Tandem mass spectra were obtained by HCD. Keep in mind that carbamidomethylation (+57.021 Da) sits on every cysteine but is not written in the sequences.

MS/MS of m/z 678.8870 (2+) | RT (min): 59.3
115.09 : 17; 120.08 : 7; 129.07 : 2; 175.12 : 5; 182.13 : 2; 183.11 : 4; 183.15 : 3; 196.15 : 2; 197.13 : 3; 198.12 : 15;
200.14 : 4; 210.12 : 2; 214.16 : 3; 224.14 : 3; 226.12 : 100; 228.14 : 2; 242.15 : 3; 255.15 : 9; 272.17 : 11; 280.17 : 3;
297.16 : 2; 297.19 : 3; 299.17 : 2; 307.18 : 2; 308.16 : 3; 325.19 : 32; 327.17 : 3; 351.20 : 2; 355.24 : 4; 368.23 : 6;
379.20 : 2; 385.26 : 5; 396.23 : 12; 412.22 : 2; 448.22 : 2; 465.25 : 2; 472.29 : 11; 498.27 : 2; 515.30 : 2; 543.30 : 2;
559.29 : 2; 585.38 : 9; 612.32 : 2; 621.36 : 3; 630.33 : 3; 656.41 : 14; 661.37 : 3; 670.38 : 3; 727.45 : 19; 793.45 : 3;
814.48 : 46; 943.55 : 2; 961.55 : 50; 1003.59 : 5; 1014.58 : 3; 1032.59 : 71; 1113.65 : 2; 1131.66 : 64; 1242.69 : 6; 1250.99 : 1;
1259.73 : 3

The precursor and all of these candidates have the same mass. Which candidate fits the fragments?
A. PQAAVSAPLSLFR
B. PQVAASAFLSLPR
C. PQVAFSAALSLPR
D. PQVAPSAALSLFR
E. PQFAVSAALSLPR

Candidate C.

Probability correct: 99%
Assignments:
mz,ion
120.08,imm F
175.12,y1
198.12,a2
200.14,QV-CO internal
226.12,b2
228.14,QV internal
255.15,y2-NH3
272.17,y2
297.19,a3
299.17,QVA internal
307.18,b3-H2O
308.16,b3-NH3
325.19,b3
368.23,y3-NH3
379.20,b4-NH3
385.26,y3
396.23,b4
472.29,y4
515.30,a5
543.30,b5
585.38,y5
612.32,b6-H2O
621.36,y12-H2O++
630.33,b6
656.41,y6
670.38,precursor-NH3++
727.45,y7
814.48,y8
943.55,y9-H2O
961.55,y9
1014.58,y10-H2O
1032.59,y10
1113.65,y11-H2O
1131.66,y11
1242.69,y12-NH3
1259.73,y12